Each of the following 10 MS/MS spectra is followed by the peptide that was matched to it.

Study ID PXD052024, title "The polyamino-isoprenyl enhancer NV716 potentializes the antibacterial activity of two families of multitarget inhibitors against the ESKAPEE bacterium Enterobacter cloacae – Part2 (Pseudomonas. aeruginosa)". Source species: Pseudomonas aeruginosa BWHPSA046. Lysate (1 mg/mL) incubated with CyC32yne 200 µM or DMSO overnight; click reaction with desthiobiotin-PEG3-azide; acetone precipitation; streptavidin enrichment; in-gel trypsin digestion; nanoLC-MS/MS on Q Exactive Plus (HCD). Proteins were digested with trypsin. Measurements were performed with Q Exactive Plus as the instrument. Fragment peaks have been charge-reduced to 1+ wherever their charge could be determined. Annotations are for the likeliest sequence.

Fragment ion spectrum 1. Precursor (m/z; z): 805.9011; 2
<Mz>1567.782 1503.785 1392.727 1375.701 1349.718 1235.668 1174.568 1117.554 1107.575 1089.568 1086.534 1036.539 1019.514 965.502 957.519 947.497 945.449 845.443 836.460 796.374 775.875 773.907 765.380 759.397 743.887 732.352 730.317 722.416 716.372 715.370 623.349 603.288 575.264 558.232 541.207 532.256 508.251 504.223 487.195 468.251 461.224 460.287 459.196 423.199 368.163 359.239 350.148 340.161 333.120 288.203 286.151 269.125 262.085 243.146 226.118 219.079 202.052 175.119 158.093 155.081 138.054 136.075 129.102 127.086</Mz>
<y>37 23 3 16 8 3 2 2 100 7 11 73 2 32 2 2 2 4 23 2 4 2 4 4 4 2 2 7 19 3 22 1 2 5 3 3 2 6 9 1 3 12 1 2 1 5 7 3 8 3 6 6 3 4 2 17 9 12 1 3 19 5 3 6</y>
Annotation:
y_1 +R: 175.119
y_2 +I: 288.203
y_3 +A: 359.239
y_4 +T: 460.287
y_5 +Y: 623.349
y_6 +V: 722.416
y_7 +N: 836.460
y_8 +E: 965.502
y_9 +A: 1036.539
y_10 +A: 1107.575
y_12 +NK(+43.01): 1392.727
b_2 +AM(+15.99): 219.079
b_3 +N: 333.120
b_4 +K(+43.01): 504.223
b_5 +A: 575.264
y_1-NH3: 158.093
y_8-H2O: 947.497
y_9-NH3: 1019.514
y_10-H2O: 1089.568
y_12-NH3: 1375.701
b_2-CH4SO: 155.081
b_3-CH4SO: 269.125
b_4-NH3: 487.195
b_5-NH3: 558.232
internal K(+43.01)A: 243.146
internal M(+15.99)N: 262.085
internal NK(+43.01): 286.151
immonium Y: 136.075
Assignment: AM(+15.99)NK(+43.01)AAENVYTAIR (probable)
Precursor error: -0.4 ppm
Intensity explained: 66%
Neutral mass: 1609.788 Da

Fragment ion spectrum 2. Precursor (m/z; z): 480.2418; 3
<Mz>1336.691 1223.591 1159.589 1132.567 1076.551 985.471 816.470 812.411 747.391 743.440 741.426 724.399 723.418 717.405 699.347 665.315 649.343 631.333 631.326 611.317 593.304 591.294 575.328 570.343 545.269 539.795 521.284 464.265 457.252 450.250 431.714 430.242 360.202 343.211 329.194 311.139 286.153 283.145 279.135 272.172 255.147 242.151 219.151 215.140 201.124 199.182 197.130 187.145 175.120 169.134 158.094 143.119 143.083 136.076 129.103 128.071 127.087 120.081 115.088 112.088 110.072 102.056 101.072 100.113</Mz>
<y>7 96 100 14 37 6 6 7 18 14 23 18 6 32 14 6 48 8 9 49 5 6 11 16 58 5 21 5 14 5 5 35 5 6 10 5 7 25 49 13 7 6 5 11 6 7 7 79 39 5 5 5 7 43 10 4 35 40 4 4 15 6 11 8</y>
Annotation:
y_1 +R: 175.120
y_5: 591.294
y_6 +R: 747.391
y_7^2+ +D: 431.714
y_9 +TL: 1076.551
y_10 +M(+15.99): 1223.591
b_2 +TI: 215.140
y_1-NH3: 158.094
y_10-CH4SO: 1159.589
b_2-H2O: 197.130
a_2: 187.145
immonium R-NH3: 112.088
immonium F: 120.081
Assignment: TIM(+15.99)TLDRPGFDR as its M+1 isotope (probable)
Intensity explained: 38%
Neutral mass: 1437.704 Da (M+1 peak)

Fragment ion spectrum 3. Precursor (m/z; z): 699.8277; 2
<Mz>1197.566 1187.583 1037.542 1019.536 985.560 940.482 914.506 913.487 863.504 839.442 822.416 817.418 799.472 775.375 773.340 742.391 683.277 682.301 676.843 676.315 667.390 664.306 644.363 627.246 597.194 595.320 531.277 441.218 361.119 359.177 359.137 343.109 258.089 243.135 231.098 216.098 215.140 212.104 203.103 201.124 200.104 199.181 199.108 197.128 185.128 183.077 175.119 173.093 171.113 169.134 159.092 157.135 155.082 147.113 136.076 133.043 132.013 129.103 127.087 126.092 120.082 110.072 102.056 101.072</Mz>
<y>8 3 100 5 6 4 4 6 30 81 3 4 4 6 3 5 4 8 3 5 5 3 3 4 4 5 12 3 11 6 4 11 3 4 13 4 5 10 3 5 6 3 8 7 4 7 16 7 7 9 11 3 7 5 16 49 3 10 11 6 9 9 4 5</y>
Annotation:
y_1 +R: 175.119
y_5: 595.320
y_6 +F: 742.391
y_7 +P: 839.442
y_8 +T: 940.482
y_9 +P: 1037.542
y_10 +C(+57.02): 1197.566
b_3 +EAC(+57.02): 361.119
y_7-NH3: 822.416
y_9-H2O: 1019.536
b_2-H2O: 183.077
b_3-H2O: 343.109
a_1: 102.056
a_2: 173.093
internal PT-CO: 171.113
internal PT: 199.108
internal C(+57.02)P: 258.089
internal C(+57.02)PT: 359.137
immonium F: 120.082
immonium C(cam): 133.043
immonium Y: 136.076
Assignment: EAC(+57.02)PTPFSGYLR as its M+1 isotope (probable)
Intensity explained: 58%
Neutral mass: 1397.641 Da (M+1 peak)

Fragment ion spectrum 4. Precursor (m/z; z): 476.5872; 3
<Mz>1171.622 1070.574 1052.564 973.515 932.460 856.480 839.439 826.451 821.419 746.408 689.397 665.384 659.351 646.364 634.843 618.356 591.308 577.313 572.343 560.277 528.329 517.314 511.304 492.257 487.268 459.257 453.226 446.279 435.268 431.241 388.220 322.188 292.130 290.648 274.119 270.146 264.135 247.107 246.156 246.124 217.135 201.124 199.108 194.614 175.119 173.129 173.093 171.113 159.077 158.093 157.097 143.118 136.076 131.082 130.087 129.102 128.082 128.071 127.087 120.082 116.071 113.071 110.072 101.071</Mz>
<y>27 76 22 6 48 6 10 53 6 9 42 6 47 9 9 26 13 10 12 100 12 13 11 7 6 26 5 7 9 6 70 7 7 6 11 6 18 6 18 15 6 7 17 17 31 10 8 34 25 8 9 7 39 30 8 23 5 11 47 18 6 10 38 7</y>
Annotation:
y_1 +R: 175.119
y_2 +A: 246.156
y_4 +SL: 446.279
y_5 +A: 517.314
y_6 +T: 618.356
y_7 +A: 689.397
y_8 +H: 826.451
y_9 +F: 973.515
y_9^2+: 487.268
y_10 +P: 1070.574
y_11 +T: 1171.622
y_12^2+ +P: 634.843
b_2 +AS: 159.077
b_12^2+: 591.308
y_1-NH3: 158.093
y_10-H2O: 1052.564
y_11-H2O^2+: 577.313
a_2: 131.082
internal PFHA: 453.226
immonium H: 110.072
immonium F: 120.082
Assignment: ASPTPFHATASLAR as its M+1 isotope (secure)
Intensity explained: 39%
Neutral mass: 1426.740 Da (M+1 peak)

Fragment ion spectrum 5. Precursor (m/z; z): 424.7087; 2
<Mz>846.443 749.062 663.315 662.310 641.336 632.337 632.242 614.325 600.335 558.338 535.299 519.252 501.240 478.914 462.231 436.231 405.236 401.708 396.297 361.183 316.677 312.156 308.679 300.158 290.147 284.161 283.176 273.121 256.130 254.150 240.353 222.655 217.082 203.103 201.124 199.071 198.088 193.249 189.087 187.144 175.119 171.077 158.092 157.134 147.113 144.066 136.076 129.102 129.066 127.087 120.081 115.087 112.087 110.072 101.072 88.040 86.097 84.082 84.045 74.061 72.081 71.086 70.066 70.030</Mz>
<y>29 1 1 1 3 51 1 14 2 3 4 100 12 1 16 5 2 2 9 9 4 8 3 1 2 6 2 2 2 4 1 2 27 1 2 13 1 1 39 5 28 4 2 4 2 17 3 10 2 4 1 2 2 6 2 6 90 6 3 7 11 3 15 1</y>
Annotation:
y_1 +R: 175.119
y_2 +D: 290.147
y_3 +A: 361.183
y_4 +T: 462.231
y_5 +G: 519.252
y_6 +L: 632.337
b_2 +DT: 217.082
y_1-NH3: 158.092
y_2-NH3: 273.121
y_5-H2O: 501.240
y_6-H2O: 614.325
b_2-H2O: 199.071
b_3-H2O: 312.156
a_1: 88.040
a_2: 189.087
immonium T: 74.061
immonium L/I: 86.097
immonium R-NH3: 112.087
Assignment: DTLGTADR (secure)
Precursor error: -0.8 ppm
Intensity explained: 68%
Neutral mass: 847.403 Da

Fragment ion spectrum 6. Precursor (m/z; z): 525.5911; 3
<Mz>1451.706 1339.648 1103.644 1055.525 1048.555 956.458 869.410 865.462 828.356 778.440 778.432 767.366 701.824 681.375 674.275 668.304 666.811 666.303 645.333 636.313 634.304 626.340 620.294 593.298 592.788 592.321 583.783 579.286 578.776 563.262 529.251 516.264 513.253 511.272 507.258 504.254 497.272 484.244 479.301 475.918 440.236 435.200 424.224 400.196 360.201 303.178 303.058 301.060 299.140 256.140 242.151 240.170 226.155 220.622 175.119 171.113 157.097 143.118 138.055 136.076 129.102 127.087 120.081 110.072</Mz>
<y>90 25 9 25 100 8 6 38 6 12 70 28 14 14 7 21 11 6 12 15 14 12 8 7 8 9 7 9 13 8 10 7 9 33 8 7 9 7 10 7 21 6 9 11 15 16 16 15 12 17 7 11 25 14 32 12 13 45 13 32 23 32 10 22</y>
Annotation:
y_1 +R: 175.119
y_3 +QG: 360.201
y_6 +GLD: 645.333
y_9 +SSH: 956.458
y_10 +V: 1055.525
y_11^2+ +E: 592.788
y_12^2+ +M(+15.99): 666.303
y_13^2+ +A: 701.824
b_2 +AV: 171.113
b_3 +A: 242.151
y_11-H2O^2+: 583.783
y_12-CH4SO^2+: 634.304
a_2: 143.118
immonium H: 110.072
Assignment: AVAM(+15.99)EVSSHGLDQGR as its M+2 isotope (probable)
Intensity explained: 20%
Neutral mass: 1573.751 Da (M+2 peak)

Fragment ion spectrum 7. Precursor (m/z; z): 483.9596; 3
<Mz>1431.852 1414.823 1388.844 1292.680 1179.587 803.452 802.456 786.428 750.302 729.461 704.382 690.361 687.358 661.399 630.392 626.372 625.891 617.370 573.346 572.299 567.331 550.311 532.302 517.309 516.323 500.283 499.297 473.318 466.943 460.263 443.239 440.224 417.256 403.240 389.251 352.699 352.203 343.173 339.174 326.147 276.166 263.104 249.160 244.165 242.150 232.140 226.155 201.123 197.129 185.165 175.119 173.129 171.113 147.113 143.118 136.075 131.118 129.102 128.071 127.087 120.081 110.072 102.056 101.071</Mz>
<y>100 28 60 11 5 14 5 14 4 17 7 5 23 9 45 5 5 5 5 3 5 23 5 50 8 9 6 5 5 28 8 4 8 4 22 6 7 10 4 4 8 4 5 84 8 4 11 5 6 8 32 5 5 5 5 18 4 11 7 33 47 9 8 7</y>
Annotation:
y_1 +R: 175.119
y_2 +T: 276.166
y_3 +L: 389.251
y_4 +Q: 517.309
y_5 +L: 630.392
y_6 +V: 729.461
y_10^2+: 625.891
y_11^2+ +A: 661.399
b_5: 550.311
y_4-H2O: 499.297
y_4-NH3: 500.283
y_10-NH3^2+: 617.370
b_3-NH3: 339.174
b_5-H2O: 532.302
b_6-NH3: 704.382
b_6-H2O^2+: 352.203
b_6-NH3^2+: 352.699
b_7-NH3: 803.452
a_1: 101.071
Assignment: QARPPK(+43.01)VLQLTR (probable)
Precursor error: -0.4 ppm
Intensity explained: 30%
Neutral mass: 1448.857 Da

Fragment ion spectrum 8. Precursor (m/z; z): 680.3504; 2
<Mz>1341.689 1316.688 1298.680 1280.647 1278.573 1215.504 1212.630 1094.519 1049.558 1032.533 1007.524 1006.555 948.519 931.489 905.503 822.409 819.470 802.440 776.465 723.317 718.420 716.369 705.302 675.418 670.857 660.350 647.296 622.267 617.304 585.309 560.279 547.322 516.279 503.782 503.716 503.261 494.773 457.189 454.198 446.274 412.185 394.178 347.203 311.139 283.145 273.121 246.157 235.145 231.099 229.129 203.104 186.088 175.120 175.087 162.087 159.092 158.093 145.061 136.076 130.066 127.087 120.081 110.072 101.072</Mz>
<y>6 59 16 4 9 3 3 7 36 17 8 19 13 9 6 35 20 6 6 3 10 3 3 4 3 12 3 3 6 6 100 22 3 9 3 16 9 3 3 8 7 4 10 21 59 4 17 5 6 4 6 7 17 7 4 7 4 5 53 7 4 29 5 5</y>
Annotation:
y_1 +R: 175.120
y_2 +A: 246.157
y_3 +T: 347.203
y_4 +V: 446.274
y_5 +T: 547.322
y_6 +K(+43.01): 718.420
y_7 +T: 819.470
y_8 +E: 948.519
y_9 +T: 1049.558
y_10 +Y: 1212.630
b_2 +FY: 311.139
b_3 +T: 412.185
y_1-NH3: 158.093
y_2-NH3: 229.129
y_7-NH3: 802.440
y_8-NH3: 931.489
y_9-NH3: 1032.533
y_9-H2O^2+: 516.279
b_3-H2O: 394.178
a_2: 283.145
internal TE-CO: 203.104
internal TE: 231.099
immonium F: 120.081
immonium Y: 136.076
Assignment: FYTETK(+43.01)TVTAR (probable)
Precursor error: +2.4 ppm
Intensity explained: 47%
Neutral mass: 1358.686 Da

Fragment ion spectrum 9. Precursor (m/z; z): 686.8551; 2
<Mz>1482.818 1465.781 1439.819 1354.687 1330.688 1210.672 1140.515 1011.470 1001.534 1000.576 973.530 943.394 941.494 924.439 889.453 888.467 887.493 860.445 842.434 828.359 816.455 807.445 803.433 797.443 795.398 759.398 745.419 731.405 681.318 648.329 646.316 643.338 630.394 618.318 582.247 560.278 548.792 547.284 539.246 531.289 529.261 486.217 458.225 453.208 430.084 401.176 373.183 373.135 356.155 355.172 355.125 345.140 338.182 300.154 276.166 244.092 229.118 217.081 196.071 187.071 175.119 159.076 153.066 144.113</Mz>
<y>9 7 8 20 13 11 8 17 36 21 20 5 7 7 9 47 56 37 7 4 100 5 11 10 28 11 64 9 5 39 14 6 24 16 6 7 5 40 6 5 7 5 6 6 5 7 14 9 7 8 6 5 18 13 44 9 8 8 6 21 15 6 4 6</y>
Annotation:
y_1 +R: 175.119
y_6: 630.394
y_7 +N(+0.98): 745.419
y_8 +A: 816.455
y_9 +A: 887.493
y_10 +L: 1000.576
b_2 +GE: 187.071
b_3 +G: 244.092
b_4 +E: 373.135
b_5 +L: 486.217
b_4-H2O: 355.125
b_6-H2O: 539.246
a_2: 159.076
a_4: 345.140
a_5: 458.225
internal GEL: 300.154
Assignment: GEGELAAN(+0.98)GSLVVR (secure)
Precursor error: -2.7 ppm
Intensity explained: 37%
Neutral mass: 1371.696 Da

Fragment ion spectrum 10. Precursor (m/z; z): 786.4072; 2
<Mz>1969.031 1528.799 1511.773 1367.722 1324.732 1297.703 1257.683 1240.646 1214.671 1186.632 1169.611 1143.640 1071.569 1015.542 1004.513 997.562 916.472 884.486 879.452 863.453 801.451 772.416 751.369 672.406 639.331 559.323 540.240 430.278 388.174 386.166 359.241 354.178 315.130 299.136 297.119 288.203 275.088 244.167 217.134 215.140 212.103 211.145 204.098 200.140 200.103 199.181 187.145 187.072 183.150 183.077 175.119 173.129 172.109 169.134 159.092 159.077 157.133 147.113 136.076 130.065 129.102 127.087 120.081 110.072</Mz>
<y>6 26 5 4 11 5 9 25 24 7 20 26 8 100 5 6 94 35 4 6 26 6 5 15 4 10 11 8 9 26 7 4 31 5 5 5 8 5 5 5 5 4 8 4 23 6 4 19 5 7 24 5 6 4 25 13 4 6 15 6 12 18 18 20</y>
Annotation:
y_1 +R: 175.119
y_2 +L: 288.203
y_3 +A: 359.241
y_4 +A: 430.278
y_5 +E: 559.323
y_6 +L: 672.406
y_7 +E: 801.451
y_8 +D: 916.472
y_9 +V: 1015.542
y_11 +AK(+43.01): 1257.683
b_2 +DA: 187.072
b_3 +Q: 315.130
b_4 +A: 386.166
y_10-NH3: 1169.611
y_11-NH3: 1240.646
y_12-H2O: 1367.722
b_3-H2O: 297.119
b_5-NH3: 540.240
a_2: 159.077
internal AQ-CO: 172.109
internal AQ: 200.103
Assignment: DAQAK(+43.01)VDELEAALR (probable)
Precursor error: +3.0 ppm
Intensity explained: 54%
Neutral mass: 1570.800 Da